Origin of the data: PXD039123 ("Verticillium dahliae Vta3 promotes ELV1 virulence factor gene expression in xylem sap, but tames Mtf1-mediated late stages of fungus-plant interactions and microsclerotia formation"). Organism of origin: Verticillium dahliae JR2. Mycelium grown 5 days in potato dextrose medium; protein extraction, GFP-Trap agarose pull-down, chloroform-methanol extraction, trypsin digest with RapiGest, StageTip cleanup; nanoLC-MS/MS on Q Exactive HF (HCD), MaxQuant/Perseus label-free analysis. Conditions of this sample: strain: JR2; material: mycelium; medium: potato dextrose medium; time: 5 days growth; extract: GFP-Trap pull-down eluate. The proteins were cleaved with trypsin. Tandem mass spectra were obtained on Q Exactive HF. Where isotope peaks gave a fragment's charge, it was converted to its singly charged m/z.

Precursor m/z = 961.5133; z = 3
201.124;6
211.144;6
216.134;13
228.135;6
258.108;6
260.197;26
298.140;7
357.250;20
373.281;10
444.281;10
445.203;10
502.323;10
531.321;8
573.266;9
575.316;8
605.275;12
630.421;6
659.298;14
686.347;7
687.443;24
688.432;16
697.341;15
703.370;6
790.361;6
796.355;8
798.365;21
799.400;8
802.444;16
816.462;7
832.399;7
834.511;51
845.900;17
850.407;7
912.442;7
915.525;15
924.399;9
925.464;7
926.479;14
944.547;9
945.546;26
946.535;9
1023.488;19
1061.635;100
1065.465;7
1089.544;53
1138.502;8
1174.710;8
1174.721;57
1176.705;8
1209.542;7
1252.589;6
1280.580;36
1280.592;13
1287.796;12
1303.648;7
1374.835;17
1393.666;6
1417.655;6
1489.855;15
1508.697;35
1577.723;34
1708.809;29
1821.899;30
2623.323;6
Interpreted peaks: 260.20 (y2), 373.28 (y3), 502.32 (y4), 630.42 (y5), 687.44 (y6), 834.51 (y7), 1061.64 (y9), 531.32 (y9 2+), 1174.72 (y10), 1287.80 (y11), 1374.84 (y12), 1489.86 (y13), 216.13 (b2), 445.20 (b5), 659.30 (b7), 796.36 (b8), 924.40 (b9), 1023.49 (b10), 1138.50 (b11), 1209.54 (b12), 605.28 (b12 2+), 1280.59 (b13), 1393.67 (b14), 697.34 (b14 2+), 1508.70 (b15), 798.37 (b16 2+), 1708.81 (b17), 1821.90 (b18), 2623.32 (b25), 944.55 (y8-H2O), 945.55 (y8-NH3), 1577.72 (b16-H2O), 845.90 (b17-H2O 2+), 1089.54 (b21-H2O 2+), 1303.65 (b25-NH3 2+), 1252.59 (a13), 201.12 (int. SL), 228.14 (int. QV), 258.11 (int. DAA)
Candidates, best first:
* SKGGDVDHQVDAALDSLLVQFGKEILK [near certain, 99%]
Modified residues: none
Error: -0.2 ppm
Bond coverage: 20 of 26
Source protein: Transaldolase (BJF96_g5255, A0A444RSW9)